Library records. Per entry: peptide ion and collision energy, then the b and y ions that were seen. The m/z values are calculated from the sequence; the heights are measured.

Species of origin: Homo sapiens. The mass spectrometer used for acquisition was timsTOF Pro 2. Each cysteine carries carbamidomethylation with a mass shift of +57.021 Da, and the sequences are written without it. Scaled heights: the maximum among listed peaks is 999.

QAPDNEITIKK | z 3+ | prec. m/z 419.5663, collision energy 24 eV
489.340 999 y_4
529.298 693 y_9^2+
564.817 919 y_10^2+
602.424 572 y_5
731.466 846 y_6
845.509 540 y_7
960.536 298 y_8
1057.589 491 y_9

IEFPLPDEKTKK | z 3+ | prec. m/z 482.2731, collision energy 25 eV
390.202 388 b_3
423.240 507 y_7^2+
479.782 525 y_8^2+
504.350 298 y_4
528.308 999 y_9^2+
601.843 403 y_10^2+
633.393 242 y_5
666.364 578 y_11^2+
845.473 671 y_7
958.557 153 y_8
1055.609 268 y_9

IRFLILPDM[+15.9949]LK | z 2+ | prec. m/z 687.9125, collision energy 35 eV
270.192 601 b_2
407.232 437 y_3
522.259 443 y_4
619.312 414 y_5
643.429 488 b_5
732.396 437 y_6
756.513 999 b_6
845.480 255 y_7
958.564 397 y_8
968.593 630 b_8
1115.628 187 b_9
1228.712 340 b_10

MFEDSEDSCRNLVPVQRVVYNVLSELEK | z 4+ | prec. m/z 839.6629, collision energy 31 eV
279.116 821 b_2
408.159 383 b_3
523.186 493 b_4
629.229 759 b_10^2+
718.398 637 y_6
742.793 712 b_12^2+
792.327 766 b_13^2+
817.467 534 y_7
840.853 438 b_14^2+
854.287 349 b_7
886.999 835 y_15^2+
936.533 999 y_16^2+
993.075 554 y_17^2+
1131.536 500 b_19^2+
1270.089 650 b_21^2+

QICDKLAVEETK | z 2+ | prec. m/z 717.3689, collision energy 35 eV
506.246 815 y_4
605.314 850 y_5
676.351 780 y_6
789.435 999 y_7
829.424 885 b_7
917.530 771 y_8
1032.557 184 y_9
1057.535 552 b_9
1186.577 263 b_10
1192.588 491 y_10

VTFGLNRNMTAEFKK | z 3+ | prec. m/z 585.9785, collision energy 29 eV
275.208 31 y_2
405.213 168 b_4
422.276 163 y_3
518.297 178 b_5
619.819 223 y_10^2+
622.356 247 y_5
676.361 233 y_11^2+
704.872 262 y_12^2+
723.404 142 y_6
778.406 999 y_13^2+
788.441 219 b_7
828.930 303 y_14^2+
902.484 211 b_8
1033.525 31 b_9

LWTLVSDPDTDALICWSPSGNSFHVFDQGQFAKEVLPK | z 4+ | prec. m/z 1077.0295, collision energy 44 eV
300.171 628 b_2
401.218 999 b_3
466.284 795 y_8^2+
514.302 454 b_4
613.371 742 b_5
622.854 901 y_11^2+
700.403 159 b_6
815.430 659 b_7
871.965 659 y_15^2+
1027.510 931 b_9
1046.036 681 y_18^2+
1118.063 711 y_20^2+
1166.590 666 y_21^2+
1210.106 764 y_22^2+
1243.584 393 b_11
1244.700 280 y_11
1314.621 386 b_12
1383.161 590 y_24^2+
1427.705 446 b_13
1439.703 734 y_25^2+
1473.692 628 b_26^2+
1540.789 272 b_14

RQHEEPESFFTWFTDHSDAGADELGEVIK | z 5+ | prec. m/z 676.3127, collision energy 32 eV
497.223 999 b_8^2+
545.329 543 y_5
551.268 110 b_4
644.291 626 b_10^2+
658.413 472 y_6
680.311 340 b_5
828.889 406 y_16^2+
902.483 176 y_8
993.438 362 b_8
995.463 483 y_18^2+
1101.579 401 y_11
1119.521 384 y_20^2+
1140.507 285 b_9

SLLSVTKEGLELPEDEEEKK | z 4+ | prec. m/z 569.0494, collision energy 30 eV
389.185 508 y_6^2+
502.233 999 y_8^2+
558.775 771 y_9^2+
601.356 234 b_6
635.866 315 b_12^2+
662.336 654 y_5
679.838 619 y_11^2+
772.870 479 y_13^2+
777.362 795 y_6
836.917 555 y_14^2+
858.493 64 b_8
887.441 549 y_15^2+
906.405 497 y_7
915.515 391 b_9
936.975 263 y_16^2+
980.492 573 y_17^2+
1003.458 748 y_8
1028.599 421 b_10
1116.542 350 y_9
1157.641 257 b_11
1245.584 608 y_10
1415.690 280 y_12
1544.733 444 y_13

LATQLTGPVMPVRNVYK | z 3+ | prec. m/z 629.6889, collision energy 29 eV
286.176 48 b_3
310.176 71 y_2
409.245 35 y_3
414.235 105 b_4
438.259 76 y_7^2+
503.779 80 y_8^2+
523.287 40 y_4
527.319 127 b_5
601.839 220 y_10^2+
628.366 34 b_6
630.350 510 y_11^2+
679.389 33 y_5
680.874 999 y_12^2+
682.890 43 b_13^2+
685.388 46 b_7
737.416 738 y_13^2+
739.911 35 b_14^2+
778.457 39 y_6
789.445 57 b_15^2+
801.445 284 y_14^2+
851.969 461 y_15^2+
870.977 25 b_16^2+
875.510 194 y_7
881.509 36 b_9
887.488 162 y_16^2+
1006.550 60 y_8
1012.550 32 b_10
1105.619 4 y_9
1202.671 10 y_10
1259.693 18 y_11
1360.741 49 y_12
1473.825 50 y_13

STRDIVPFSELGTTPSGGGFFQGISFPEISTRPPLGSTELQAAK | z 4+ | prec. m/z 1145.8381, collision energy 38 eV
460.215 768 b_4
573.299 177 b_5
672.367 591 b_6
752.886 999 b_14^2+
844.928 822 b_16^2+
948.015 584 y_18^2+
1003.521 353 b_9
1003.995 476 b_20^2+
1021.549 503 y_19^2+
1065.066 435 y_20^2+
1132.563 353 b_10
1141.558 816 b_22^2+
1150.118 374 y_22^2+
1226.611 761 b_24^2+
1245.647 347 b_11
1302.669 503 b_12
1446.748 503 y_28^2+
1504.764 387 b_14
1538.791 530 y_30^2+

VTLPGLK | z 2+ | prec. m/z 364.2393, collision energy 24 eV
201.123 856 b_2
260.197 774 y_2
317.218 924 y_3
414.271 721 y_4
468.282 668 b_5
527.355 999 y_5
581.366 699 b_6
628.403 901 y_6